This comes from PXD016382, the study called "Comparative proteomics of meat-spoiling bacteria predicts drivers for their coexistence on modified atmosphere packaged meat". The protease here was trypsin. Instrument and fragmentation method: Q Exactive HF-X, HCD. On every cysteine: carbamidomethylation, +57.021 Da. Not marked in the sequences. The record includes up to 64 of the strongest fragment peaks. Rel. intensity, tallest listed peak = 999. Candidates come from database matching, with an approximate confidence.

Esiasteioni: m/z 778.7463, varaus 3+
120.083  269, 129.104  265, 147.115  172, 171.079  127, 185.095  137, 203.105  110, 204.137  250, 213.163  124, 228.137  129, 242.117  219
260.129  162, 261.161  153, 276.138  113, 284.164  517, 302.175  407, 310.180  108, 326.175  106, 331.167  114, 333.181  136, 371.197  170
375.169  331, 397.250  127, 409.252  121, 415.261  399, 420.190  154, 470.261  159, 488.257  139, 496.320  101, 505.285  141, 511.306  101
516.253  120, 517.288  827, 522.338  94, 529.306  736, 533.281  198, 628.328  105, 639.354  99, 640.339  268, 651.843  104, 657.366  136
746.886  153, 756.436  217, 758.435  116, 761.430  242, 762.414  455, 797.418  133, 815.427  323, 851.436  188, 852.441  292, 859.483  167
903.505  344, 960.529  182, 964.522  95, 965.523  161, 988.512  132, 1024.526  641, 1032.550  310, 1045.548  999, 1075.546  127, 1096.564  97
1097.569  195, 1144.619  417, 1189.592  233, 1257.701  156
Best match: KLVEEN(+0.98)TPYNIEFVQPVEGK
Est. probability: 90%
Mods: deamidation on N6
Chemical formula: C106H164N24O35
Monoisotopic mass: 2333.1791 Da
Error: +16.3 ppm
Intensity explained: 32%
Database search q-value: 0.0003
Residues whose order the peaks leave open: K1-T7, P8-Y9, P16-V17
Fragment matches: immonium F (120.083); y1-H2O (129.104); y1 (147.115); y2 (204.137); internal-PVE (326.175); y3 (333.181); internal-PYN (375.169); internal-PYNI (488.257); y5 (529.306); y6-H2O (639.354); y6-NH3 (640.339); b11(2+) (651.843); y6 (657.366); y7 (756.436); b7-H2O (797.418); b7 (815.427); y8 (903.505); y9 (1032.550); b9 (1075.546); b10 (1189.592)